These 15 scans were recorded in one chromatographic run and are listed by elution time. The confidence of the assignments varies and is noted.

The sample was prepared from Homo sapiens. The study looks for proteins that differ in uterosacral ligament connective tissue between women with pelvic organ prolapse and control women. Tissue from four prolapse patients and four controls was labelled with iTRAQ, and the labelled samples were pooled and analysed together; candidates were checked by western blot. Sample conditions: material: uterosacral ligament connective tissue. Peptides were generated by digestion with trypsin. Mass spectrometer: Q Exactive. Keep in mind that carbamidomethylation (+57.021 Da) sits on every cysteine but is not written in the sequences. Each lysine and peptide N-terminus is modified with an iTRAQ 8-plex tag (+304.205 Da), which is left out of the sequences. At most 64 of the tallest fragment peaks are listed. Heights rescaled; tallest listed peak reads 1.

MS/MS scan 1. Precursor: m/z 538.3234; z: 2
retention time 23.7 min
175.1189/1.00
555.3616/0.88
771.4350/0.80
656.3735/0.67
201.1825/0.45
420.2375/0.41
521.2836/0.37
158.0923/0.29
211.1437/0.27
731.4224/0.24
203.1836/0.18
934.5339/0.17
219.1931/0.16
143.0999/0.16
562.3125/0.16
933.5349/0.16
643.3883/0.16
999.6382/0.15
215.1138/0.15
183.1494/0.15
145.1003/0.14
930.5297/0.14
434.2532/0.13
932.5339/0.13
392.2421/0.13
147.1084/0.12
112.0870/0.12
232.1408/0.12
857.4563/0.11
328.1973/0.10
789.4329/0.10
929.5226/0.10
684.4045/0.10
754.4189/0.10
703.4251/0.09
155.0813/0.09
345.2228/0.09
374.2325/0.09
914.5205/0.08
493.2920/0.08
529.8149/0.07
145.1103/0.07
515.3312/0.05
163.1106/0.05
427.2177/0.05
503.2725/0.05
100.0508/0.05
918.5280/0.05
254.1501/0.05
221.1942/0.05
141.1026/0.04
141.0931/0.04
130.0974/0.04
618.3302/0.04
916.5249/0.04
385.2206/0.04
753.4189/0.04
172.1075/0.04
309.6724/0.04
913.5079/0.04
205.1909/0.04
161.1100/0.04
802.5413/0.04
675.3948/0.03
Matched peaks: {"y1": 175.1189, "y2": 232.1408, "y3": 345.2228, "y5": 555.3616, "y6": 684.4045, "b1": 392.2421, "b2": 521.2836, "b3": 618.3302, "b4": 731.4224, "y1-NH3": 158.0923, "y2-NH3": 215.1138, "y3-NH3": 328.1973, "b2-H2O": 503.2725, "a2": 493.2920, "a4": 703.4251, "precursor-NH3++": 529.8149, "R-NH3 immonium": 112.0870}
Peptide: SEPLIGR
Chance of being right: 98%
Modified residues: only the fixed ones
Precursor mass error: -1.6 ppm
Backbone bonds with an ion: 6 of 6
Observed mass: 1074.632 Da

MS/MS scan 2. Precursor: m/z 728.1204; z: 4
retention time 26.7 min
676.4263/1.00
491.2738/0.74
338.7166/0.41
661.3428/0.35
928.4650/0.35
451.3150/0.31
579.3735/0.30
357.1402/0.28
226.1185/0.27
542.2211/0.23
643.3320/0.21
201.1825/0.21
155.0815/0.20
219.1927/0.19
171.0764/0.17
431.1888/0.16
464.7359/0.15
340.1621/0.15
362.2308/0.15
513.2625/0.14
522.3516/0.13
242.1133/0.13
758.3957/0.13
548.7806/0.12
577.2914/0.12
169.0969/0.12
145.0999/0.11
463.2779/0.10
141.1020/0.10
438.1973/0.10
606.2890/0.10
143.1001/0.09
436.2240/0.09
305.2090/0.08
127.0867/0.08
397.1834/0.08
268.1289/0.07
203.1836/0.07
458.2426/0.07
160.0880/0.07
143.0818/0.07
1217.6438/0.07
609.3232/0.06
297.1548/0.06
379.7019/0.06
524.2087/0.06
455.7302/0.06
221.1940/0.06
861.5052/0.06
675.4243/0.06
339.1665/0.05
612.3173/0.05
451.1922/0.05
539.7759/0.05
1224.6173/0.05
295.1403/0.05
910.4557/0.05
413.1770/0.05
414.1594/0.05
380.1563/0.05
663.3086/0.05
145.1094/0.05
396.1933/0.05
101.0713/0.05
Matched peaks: {"y1": 451.3150, "y2": 579.3735, "b6++": 491.2738, "b7++": 548.7806, "b8++": 577.2914, "b7-H2O++": 539.7759, "Q immonium": 101.0713, "tag ion": 305.2090}
Peptide: HPDVEVDGFSELRWDDQQK as its M+1 isotope
Chance of being right: 60%
Other possibilities: anything else (confidence 40%)
Observed mass: 2908.452 Da (M+1 peak)

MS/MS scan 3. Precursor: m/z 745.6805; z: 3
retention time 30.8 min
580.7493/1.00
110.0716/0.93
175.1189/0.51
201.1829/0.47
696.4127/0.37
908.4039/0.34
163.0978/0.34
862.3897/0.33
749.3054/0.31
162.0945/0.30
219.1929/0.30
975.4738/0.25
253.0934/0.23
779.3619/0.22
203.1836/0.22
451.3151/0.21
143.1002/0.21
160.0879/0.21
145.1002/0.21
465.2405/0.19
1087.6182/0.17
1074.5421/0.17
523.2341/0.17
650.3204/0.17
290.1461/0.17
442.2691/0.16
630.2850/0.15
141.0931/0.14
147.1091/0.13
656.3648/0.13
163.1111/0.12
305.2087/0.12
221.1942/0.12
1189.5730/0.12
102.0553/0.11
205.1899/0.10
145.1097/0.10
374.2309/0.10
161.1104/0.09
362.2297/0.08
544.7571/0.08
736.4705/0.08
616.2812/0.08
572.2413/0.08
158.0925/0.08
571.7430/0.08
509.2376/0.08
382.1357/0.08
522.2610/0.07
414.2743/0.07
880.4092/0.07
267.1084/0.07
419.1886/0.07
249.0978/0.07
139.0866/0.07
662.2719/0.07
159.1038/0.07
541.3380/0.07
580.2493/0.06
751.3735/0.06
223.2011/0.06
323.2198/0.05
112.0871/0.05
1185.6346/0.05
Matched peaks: {"y1": 175.1189, "y2": 290.1461, "y3": 419.1886, "y5": 662.2719, "y6": 749.3054, "y7": 862.3897, "y8": 975.4738, "y9": 1074.5421, "y10": 1189.5730, "b1": 465.2405, "b2": 522.2610, "b3": 650.3204, "b4": 779.3619, "b5": 908.4039, "b6++": 523.2341, "b7++": 580.7493, "b8++": 630.2850, "y1-NH3": 158.0925, "b7-H2O++": 571.7430, "b7-NH3++": 572.2413, "a4": 751.3735, "a5": 880.4092, "internal-EH-H2O": 249.0978, "internal-HD": 253.0934, "internal-EH": 267.1084, "internal-EHD": 382.1357, "E immonium": 102.0553, "H immonium": 110.0716, "R-NH3 immonium": 112.0871}
Peptide: CGQEEHDVLLSNEEDR as its M+1 isotope
Chance of being right: 99%
Modified residues: only the fixed ones
Backbone bonds with an ion: 14 of 15
Observed mass: 2234.020 Da (M+1 peak)

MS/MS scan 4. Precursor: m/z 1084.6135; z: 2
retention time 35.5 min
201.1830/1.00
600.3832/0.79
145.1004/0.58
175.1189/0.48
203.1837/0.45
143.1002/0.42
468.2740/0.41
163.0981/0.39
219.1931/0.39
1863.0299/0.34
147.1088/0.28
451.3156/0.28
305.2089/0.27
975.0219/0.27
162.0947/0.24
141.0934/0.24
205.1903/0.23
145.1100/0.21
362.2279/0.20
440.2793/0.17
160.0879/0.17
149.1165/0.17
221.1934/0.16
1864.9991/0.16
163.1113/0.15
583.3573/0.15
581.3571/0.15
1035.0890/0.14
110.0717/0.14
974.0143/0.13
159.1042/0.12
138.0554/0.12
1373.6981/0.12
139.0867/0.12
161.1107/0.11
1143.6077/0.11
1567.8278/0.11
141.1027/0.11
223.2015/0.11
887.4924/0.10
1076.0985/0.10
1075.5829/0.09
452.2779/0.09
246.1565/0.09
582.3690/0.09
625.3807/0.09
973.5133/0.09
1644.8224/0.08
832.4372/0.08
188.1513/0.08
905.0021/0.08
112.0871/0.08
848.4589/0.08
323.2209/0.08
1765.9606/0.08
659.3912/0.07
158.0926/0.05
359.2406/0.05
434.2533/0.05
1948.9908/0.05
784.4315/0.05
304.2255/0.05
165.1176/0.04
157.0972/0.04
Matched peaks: {"y1": 175.1189, "y2": 246.1565, "y3": 359.2406, "y5": 600.3832, "y8": 887.4924, "y10": 1143.6077, "y12": 1373.6981, "b9++": 784.4315, "b10++": 848.4589, "b11++": 905.0021, "y1-NH3": 158.0926, "y5-NH3": 583.3573, "R-NH3 immonium": 112.0871}
Peptide: GKTEQQTADQLLAR as its M+1 isotope
Chance of being right: 99%
Modified residues: only the fixed ones
Backbone bonds with an ion: 8 of 13
Observed mass: 2167.212 Da (M+1 peak)

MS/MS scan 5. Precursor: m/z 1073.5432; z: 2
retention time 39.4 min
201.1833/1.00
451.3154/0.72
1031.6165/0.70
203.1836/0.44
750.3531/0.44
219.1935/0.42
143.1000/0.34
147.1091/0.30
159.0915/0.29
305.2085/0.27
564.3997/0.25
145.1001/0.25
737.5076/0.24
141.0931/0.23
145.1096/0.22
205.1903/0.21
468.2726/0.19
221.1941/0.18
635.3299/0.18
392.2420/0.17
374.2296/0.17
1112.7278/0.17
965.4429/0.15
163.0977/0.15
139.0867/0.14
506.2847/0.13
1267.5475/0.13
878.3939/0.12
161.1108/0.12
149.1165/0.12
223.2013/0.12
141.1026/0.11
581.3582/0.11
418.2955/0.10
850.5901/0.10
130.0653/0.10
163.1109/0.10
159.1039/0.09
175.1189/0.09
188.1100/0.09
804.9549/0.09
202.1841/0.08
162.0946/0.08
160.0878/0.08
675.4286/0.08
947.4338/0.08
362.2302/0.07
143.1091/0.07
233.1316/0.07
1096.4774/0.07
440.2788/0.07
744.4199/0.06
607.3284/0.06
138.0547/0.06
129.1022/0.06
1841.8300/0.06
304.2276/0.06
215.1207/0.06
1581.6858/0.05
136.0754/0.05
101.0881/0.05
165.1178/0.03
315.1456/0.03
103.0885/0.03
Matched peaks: {"y1": 451.3154, "y2": 564.3997, "b1": 392.2420, "b2": 506.2847, "b3": 635.3299, "b4": 750.3531, "b6": 965.4429, "b7": 1096.4774, "b9": 1267.5475, "b11": 1581.6858, "y3-NH3": 675.4286, "b6-H2O": 947.4338, "a3": 607.3284, "W immonium": 159.0915, "tag ion": 305.2085}
Peptide: SNEDQSMGNWQIK as its M+1 isotope
Chance of being right: 99%
Modified residues: only the fixed ones
Backbone bonds with an ion: 9 of 12
Observed mass: 2145.072 Da (M+1 peak)

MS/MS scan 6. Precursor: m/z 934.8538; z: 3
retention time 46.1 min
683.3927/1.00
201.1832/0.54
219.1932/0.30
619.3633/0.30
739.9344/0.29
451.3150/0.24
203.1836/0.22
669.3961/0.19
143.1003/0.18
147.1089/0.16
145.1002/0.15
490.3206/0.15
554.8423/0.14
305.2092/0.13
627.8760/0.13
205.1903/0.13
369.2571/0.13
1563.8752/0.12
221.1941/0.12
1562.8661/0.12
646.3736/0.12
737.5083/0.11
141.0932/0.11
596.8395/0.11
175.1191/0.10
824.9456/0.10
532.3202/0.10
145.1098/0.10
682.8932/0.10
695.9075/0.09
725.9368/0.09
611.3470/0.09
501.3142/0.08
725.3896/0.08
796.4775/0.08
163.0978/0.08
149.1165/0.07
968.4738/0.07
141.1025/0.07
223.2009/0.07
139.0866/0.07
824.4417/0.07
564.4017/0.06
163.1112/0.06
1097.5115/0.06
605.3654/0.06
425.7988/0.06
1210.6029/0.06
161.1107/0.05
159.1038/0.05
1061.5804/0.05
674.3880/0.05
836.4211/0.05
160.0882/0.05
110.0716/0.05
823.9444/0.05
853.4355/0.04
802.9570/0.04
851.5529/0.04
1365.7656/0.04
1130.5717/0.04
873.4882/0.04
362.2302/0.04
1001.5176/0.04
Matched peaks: {"y1": 451.3150, "y2": 611.3470, "y3": 725.3896, "y4": 853.4355, "y5": 968.4738, "y6": 1097.5115, "y7": 1210.6029, "b1": 737.5083, "b1++": 369.2571, "b2++": 425.7988, "b3++": 490.3206, "b4++": 554.8423, "b5++": 619.3633, "b6": 1365.7656, "b6++": 683.3927, "b7++": 739.9344, "b8++": 796.4775, "y4-NH3": 836.4211, "b6-H2O++": 674.3880, "tag ion": 305.2092}
Peptide: KLEEEQIILEDQNCK as its M+1 isotope
Chance of being right: 99%
Modified residues: only the fixed ones
Backbone bonds with an ion: 14 of 14
Observed mass: 2801.540 Da (M+1 peak)

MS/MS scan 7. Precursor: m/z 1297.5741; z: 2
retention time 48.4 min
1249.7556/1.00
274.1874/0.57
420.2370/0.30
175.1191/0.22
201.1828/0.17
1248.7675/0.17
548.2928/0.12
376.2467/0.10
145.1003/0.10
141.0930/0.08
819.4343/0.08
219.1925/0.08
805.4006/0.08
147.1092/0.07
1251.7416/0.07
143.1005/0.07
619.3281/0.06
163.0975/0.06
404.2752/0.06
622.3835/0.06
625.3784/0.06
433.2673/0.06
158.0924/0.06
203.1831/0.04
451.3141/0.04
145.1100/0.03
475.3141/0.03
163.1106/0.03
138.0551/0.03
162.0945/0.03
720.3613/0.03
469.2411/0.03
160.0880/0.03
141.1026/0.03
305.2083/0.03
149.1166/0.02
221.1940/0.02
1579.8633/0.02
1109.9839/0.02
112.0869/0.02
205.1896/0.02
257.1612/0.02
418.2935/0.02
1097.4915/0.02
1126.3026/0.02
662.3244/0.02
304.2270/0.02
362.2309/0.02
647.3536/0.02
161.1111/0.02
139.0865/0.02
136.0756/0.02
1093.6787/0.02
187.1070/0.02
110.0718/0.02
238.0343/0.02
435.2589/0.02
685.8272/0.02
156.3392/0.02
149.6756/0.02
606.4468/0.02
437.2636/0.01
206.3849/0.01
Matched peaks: {"y1": 175.1191, "y2": 274.1874, "y6": 720.3613, "y7": 819.4343, "b1": 420.2370, "b2": 548.2928, "b3": 619.3281, "b5": 805.4006, "b7": 1097.4915, "y1-NH3": 158.0924, "y2-NH3": 257.1612, "y4-NH3": 469.2411, "R-NH3 immonium": 112.0869, "Y immonium": 136.0756, "tag ion": 305.2083}
Peptide: DQAGEYECSAENDVSFPDVR as its M+2 isotope
Chance of being right: 85%
Other possibilities: anything else (confidence 15%)
Modified residues: only the fixed ones
Backbone bonds with an ion: 9 of 19
Observed mass: 2593.134 Da (M+2 peak)

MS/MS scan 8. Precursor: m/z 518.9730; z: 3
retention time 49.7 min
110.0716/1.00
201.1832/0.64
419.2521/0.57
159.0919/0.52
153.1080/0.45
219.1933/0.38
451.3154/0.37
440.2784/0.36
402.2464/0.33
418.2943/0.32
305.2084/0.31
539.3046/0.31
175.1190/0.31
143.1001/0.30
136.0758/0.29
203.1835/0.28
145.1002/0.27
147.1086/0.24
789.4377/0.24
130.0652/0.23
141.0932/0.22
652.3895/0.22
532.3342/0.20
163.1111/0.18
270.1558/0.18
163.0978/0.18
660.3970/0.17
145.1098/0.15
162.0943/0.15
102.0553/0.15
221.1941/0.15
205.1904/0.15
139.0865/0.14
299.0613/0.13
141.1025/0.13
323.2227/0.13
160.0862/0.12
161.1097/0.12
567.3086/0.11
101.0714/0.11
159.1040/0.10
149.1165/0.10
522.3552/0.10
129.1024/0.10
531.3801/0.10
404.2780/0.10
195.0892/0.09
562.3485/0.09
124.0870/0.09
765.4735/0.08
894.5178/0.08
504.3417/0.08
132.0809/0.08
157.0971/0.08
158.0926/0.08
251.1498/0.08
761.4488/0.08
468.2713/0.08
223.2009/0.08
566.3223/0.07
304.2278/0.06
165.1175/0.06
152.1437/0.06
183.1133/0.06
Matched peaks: {"y1": 175.1190, "y4": 402.2464, "y5": 539.3046, "y5++": 270.1558, "y6": 652.3895, "y7": 765.4735, "y8": 894.5178, "b1": 419.2521, "b2": 532.3342, "b3": 660.3970, "b4": 789.4377, "y1-NH3": 158.0926, "a2": 504.3417, "a4": 761.4488, "Q immonium": 101.0714, "E immonium": 102.0553, "H immonium": 110.0716}
Peptide: NLQEILHGAVR as its M+1 isotope
Chance of being right: 99%
Modified residues: only the fixed ones
Backbone bonds with an ion: 8 of 10
Observed mass: 1553.897 Da (M+1 peak)

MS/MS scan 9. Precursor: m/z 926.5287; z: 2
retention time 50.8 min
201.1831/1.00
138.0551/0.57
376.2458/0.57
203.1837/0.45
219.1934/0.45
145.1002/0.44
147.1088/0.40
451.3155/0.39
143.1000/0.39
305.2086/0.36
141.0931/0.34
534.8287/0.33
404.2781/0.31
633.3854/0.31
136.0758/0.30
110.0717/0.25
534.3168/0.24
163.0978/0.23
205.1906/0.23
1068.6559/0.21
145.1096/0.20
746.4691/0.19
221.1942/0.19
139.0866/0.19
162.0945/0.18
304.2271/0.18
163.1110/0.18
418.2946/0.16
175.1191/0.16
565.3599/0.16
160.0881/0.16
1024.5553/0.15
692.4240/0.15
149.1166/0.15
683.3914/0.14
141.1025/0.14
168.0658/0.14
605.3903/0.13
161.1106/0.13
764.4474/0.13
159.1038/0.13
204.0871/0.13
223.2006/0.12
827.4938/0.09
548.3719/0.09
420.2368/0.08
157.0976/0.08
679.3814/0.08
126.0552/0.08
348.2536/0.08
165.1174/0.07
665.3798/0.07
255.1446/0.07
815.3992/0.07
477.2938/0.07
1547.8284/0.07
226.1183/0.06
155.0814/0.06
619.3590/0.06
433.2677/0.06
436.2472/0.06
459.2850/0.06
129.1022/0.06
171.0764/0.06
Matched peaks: {"y1": 451.3155, "y2": 565.3599, "y4": 827.4938, "b1": 376.2458, "b2": 477.2938, "b3": 534.3168, "b4": 633.3854, "b5": 746.4691, "b7": 1024.5553, "b2-H2O": 459.2850, "a1": 348.2536, "a4": 605.3903, "Y immonium": 136.0758}
Peptide: ATGVLYDYVNK as its M+1 isotope
Chance of being right: 99%
Modified residues: only the fixed ones
Backbone bonds with an ion: 8 of 10
Observed mass: 1851.043 Da (M+1 peak)

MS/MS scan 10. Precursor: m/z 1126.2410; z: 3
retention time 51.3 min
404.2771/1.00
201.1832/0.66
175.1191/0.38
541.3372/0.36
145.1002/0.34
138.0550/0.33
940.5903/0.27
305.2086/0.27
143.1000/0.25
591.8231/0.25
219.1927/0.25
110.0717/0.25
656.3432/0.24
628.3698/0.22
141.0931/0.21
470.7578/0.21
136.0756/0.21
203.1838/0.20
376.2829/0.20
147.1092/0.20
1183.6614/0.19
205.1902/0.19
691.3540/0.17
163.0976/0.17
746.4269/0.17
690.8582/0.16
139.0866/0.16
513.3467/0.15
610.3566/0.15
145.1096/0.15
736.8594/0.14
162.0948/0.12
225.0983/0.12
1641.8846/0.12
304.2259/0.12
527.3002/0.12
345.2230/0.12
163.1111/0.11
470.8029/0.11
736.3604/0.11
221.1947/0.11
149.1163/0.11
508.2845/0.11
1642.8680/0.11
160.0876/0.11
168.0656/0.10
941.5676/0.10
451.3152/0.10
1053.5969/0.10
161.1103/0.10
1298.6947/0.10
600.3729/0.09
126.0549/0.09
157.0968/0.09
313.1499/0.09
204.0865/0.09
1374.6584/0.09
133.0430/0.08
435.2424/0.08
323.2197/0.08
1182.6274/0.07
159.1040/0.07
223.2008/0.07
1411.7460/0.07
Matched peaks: {"y1": 175.1191, "y3": 345.2230, "y4": 508.2845, "y5": 940.5903, "y5++": 470.8029, "y7": 1183.6614, "y8": 1298.6947, "y11": 1641.8846, "b1": 404.2771, "b2": 541.3372, "b3": 628.3698, "b6++": 435.2424, "b7++": 470.7578, "b8": 1053.5969, "b8++": 527.3002, "b9": 1182.6274, "b9++": 591.8231, "b10++": 656.3432, "b11++": 736.3604, "b3-H2O": 610.3566, "a1": 376.2829, "a2": 513.3467, "a3": 600.3729, "internal-HS": 225.0983, "internal-PSGA": 313.1499, "H immonium": 110.0717, "C(cam) immonium": 133.0430, "Y immonium": 136.0756, "tag ion": 305.2086, "b11++ isotope": 736.8594}
Peptide: VHSPSGALEECYVTEIDQDKYAVR as its M+2 isotope
Chance of being right: 99%
Modified residues: only the fixed ones
Backbone bonds with an ion: 16 of 23
Observed mass: 3375.701 Da (M+2 peak)

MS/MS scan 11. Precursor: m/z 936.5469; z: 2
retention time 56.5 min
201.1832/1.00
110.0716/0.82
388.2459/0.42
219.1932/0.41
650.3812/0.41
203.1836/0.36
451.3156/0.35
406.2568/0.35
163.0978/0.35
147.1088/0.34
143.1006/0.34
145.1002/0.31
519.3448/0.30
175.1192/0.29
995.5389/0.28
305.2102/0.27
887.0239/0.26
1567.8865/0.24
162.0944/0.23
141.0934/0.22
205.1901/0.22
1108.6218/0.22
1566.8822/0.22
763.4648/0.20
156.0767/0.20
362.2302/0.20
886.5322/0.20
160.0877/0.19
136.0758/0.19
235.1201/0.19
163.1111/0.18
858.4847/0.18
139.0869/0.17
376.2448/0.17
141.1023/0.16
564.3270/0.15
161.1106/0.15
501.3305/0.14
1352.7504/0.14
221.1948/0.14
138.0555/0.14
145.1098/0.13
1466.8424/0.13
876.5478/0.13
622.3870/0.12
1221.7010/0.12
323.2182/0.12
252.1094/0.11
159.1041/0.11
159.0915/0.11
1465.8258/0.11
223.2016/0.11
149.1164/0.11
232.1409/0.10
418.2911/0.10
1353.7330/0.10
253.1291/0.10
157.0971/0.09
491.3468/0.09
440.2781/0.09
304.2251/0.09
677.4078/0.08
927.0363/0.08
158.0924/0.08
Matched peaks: {"y1": 175.1192, "y2": 232.1409, "y8": 858.4847, "y9": 995.5389, "y10": 1108.6218, "y11": 1221.7010, "y12": 1352.7504, "y13": 1465.8258, "b1": 406.2568, "b2": 519.3448, "b3": 650.3812, "b4": 763.4648, "b5": 876.5478, "b7++": 564.3270, "y1-NH3": 158.0924, "b2-H2O": 501.3305, "a2": 491.3468, "a3": 622.3870, "precursor-H2O++": 927.0363, "H immonium": 110.0716, "tag ion": 305.2102}
Peptide: TLMILHNQITGIGR as its M+1 isotope
Chance of being right: 99%
Modified residues: only the fixed ones
Backbone bonds with an ion: 9 of 13
Observed mass: 1871.079 Da (M+1 peak)

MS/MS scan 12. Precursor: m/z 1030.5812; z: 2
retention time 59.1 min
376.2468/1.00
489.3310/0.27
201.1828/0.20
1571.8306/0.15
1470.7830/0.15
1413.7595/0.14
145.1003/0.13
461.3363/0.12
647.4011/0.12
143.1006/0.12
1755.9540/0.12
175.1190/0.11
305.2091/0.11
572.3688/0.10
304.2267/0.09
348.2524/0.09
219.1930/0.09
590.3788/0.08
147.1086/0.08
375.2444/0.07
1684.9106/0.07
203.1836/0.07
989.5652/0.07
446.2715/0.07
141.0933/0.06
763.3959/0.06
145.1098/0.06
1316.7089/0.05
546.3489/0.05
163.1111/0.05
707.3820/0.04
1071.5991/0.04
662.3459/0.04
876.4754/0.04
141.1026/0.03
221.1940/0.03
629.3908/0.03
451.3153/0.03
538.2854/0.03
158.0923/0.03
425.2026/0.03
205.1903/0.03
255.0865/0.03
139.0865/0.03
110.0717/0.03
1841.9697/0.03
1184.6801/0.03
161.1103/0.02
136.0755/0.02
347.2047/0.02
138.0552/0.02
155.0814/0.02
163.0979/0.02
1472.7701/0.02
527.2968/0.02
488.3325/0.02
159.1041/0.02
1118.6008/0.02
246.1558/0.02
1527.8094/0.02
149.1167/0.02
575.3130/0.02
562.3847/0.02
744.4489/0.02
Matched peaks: {"y1": 175.1190, "y2": 246.1558, "y3": 347.2047, "y4": 446.2715, "y5": 575.3130, "y6": 662.3459, "y7": 763.3959, "y8": 876.4754, "y9": 989.5652, "y10": 1118.6008, "y12": 1316.7089, "y13": 1413.7595, "y13++": 707.3820, "y14": 1470.7830, "y15": 1571.8306, "y16": 1684.9106, "b1": 376.2468, "b2": 489.3310, "b3": 590.3788, "b4": 647.4011, "b5": 744.4489, "b8": 1071.5991, "b9": 1184.6801, "y1-NH3": 158.0923, "b3-H2O": 572.3688, "b4-H2O": 629.3908, "a1": 348.2524, "a2": 461.3363, "a3": 562.3847, "internal-GP": 155.0814, "internal-PPTE": 425.2026, "internal-PPTEL": 538.2854}
Peptide: AITGPPTELITSEVTAR
Chance of being right: 99%
Modified residues: only the fixed ones
Precursor mass error: +0.5 ppm
Backbone bonds with an ion: 15 of 16
Observed mass: 2059.148 Da

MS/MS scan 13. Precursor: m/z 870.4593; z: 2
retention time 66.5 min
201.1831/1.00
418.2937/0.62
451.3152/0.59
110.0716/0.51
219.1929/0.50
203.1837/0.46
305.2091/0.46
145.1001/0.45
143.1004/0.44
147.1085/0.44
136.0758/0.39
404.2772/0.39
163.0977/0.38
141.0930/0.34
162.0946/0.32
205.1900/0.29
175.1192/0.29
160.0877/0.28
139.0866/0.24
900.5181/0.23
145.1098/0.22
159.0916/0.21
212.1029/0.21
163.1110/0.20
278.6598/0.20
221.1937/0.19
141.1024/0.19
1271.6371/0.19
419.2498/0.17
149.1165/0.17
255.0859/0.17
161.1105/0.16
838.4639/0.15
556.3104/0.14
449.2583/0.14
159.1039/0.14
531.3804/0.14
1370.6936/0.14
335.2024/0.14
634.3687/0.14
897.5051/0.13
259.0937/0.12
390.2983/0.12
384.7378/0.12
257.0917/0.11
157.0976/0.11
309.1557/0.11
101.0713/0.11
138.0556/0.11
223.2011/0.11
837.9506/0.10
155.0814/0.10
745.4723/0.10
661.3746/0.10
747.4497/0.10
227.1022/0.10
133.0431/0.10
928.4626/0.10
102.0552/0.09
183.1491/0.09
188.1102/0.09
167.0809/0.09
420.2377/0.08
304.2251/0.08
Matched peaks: {"y1": 175.1192, "b1": 404.2772, "b3": 634.3687, "b4": 747.4497, "y7-CH4SO": 928.4626, "y10-CH4SO": 1271.6371, "Q immonium": 101.0713, "E immonium": 102.0552, "W immonium": 159.0916}
Peptide: VTEIWQEVM(+15.99)QR as its M+1 isotope
Chance of being right: 25%
Other possibilities: anything else (confidence 75%)
Observed mass: 1738.904 Da (M+1 peak)

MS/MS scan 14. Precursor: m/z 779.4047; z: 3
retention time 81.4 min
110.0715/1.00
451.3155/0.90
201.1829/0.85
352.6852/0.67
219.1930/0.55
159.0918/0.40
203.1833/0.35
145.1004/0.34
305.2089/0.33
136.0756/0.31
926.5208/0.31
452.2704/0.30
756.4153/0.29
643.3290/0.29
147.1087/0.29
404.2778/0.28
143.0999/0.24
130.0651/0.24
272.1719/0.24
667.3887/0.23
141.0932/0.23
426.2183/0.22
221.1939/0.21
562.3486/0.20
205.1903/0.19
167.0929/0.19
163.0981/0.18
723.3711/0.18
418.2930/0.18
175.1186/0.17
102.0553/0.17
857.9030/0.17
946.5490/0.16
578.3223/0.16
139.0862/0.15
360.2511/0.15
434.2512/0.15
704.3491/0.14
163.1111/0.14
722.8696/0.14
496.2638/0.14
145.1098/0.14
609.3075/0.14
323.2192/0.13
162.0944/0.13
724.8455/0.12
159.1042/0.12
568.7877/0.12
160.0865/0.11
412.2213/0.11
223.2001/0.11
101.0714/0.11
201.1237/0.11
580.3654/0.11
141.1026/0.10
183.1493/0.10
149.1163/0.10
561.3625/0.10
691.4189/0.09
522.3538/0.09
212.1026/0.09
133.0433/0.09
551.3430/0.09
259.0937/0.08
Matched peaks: {"y1": 175.1186, "y2": 272.1719, "y4": 496.2638, "y5": 643.3290, "y6": 756.4153, "y8": 926.5208, "b3++": 352.6852, "b4++": 426.2183, "b7++": 568.7877, "b10-H2O++": 724.8455, "H immonium": 110.0715, "W immonium": 159.0918}
Peptide: FHDFLGDSWGILFSHPR as its M+1 isotope
Chance of being right: 99%
Modified residues: only the fixed ones
Backbone bonds with an ion: 9 of 16
Observed mass: 2335.192 Da (M+1 peak)

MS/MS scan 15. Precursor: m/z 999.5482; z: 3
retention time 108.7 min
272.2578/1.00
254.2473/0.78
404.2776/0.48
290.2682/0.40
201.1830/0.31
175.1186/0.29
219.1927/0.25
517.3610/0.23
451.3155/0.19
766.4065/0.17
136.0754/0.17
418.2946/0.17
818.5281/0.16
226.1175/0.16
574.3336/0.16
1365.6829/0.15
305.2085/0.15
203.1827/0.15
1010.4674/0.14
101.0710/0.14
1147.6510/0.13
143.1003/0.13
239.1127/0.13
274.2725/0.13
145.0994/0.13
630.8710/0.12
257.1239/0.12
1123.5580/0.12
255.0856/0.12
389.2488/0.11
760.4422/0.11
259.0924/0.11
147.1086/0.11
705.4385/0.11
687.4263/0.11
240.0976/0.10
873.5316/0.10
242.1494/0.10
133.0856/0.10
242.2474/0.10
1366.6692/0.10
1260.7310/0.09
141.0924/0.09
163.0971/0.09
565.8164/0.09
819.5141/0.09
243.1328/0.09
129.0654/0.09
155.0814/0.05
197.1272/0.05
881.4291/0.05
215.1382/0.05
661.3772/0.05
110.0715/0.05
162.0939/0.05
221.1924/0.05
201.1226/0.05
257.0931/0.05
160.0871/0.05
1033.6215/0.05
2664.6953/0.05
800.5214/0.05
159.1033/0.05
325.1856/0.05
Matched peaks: {"y1": 175.1186, "y3": 389.2488, "y6": 766.4065, "y7": 881.4291, "y8": 1010.4674, "y9": 1123.5580, "y11": 1365.6829, "b1": 404.2776, "b2": 517.3610, "b4": 705.4385, "b5": 818.5281, "b7": 1033.6215, "b8": 1147.6510, "b9": 1260.7310, "b4-H2O": 687.4263, "b5-H2O": 800.5214, "Q immonium": 101.0710, "tag ion": 305.2085}
Peptide: VISTITNNIQQIIEIEDTFETLR as its M+2 isotope
Chance of being right: 98%
Modified residues: only the fixed ones
Backbone bonds with an ion: 14 of 22
Observed mass: 2995.623 Da (M+2 peak)